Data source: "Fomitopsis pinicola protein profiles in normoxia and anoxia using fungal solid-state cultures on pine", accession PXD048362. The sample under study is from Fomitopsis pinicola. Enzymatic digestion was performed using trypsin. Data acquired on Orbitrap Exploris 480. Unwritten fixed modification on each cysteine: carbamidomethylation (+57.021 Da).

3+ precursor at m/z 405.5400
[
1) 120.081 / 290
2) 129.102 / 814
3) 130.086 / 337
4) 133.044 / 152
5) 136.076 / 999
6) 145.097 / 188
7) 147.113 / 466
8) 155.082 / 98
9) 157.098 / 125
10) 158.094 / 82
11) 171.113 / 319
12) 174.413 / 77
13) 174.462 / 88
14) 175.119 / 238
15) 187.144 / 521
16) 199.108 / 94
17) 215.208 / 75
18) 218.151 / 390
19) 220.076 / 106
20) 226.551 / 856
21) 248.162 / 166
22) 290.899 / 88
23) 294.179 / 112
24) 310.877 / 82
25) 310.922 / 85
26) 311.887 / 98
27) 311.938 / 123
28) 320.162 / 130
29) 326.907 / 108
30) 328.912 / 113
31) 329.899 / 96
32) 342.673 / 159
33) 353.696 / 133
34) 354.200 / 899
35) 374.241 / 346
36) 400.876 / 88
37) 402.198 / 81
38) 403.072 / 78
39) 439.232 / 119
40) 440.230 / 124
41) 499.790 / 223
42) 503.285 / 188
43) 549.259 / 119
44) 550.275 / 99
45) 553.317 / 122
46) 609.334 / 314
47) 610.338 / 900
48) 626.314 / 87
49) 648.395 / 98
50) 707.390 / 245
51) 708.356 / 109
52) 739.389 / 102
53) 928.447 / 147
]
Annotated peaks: 120.081 = F immonium, 129.102 = y1-H2O, 130.086 = y1-NH3, 136.076 = Y immonium, 147.113 = y1, 218.151 = y2, 374.241 = y4, 402.198 = b4, 503.285 = y5, 549.259 = b5, 928.447 = y8
Proposed peptide: ASKDFYEGVAK
Confidence: 0.99
PTMs: none
Backbone bonds with an ion: 7 of 10
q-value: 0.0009
Measured neutral mass: 1213.598 Da
Residues whose order the peaks leave open: A1-K3, G8-V9